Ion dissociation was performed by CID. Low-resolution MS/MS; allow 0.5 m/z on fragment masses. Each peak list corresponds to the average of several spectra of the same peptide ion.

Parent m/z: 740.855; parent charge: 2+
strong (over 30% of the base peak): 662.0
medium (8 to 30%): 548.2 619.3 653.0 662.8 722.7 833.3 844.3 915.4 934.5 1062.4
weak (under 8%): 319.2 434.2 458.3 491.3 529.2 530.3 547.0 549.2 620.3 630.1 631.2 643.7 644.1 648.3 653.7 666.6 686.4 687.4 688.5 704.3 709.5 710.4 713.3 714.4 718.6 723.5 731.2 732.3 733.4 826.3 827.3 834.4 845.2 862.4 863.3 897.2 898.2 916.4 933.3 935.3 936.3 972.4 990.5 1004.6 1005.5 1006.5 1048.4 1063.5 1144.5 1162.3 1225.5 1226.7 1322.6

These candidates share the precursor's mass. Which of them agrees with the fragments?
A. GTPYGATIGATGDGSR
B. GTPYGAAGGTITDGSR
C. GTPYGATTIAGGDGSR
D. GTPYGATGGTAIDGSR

Choice C (GTPYGATTIAGGDGSR). b and y ions matched in the spectrum: 14 for A, 14 for B, 19 for C and 13 for D.

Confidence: 99%
Ion assignments:
319.2	y3
491.3	y5
529.2	b6-H2O
548.2	y6
549.2	y6 13C
619.3	y7
630.1	b7-H2O
631.2	b7-H2O 13C
653.0	y14-H2O 2+
662.0	y14 2+
731.2	b8-H2O
833.3	y9
844.3	b9-H2O
845.2	b9-H2O 13C
862.4	b9
863.3	b9 13C
915.4	b10-H2O
933.3	b10
934.5	y10
972.4	b11-H2O
1005.5	y11
1006.5	y11 13C
1062.4	y12
1063.5	y12 13C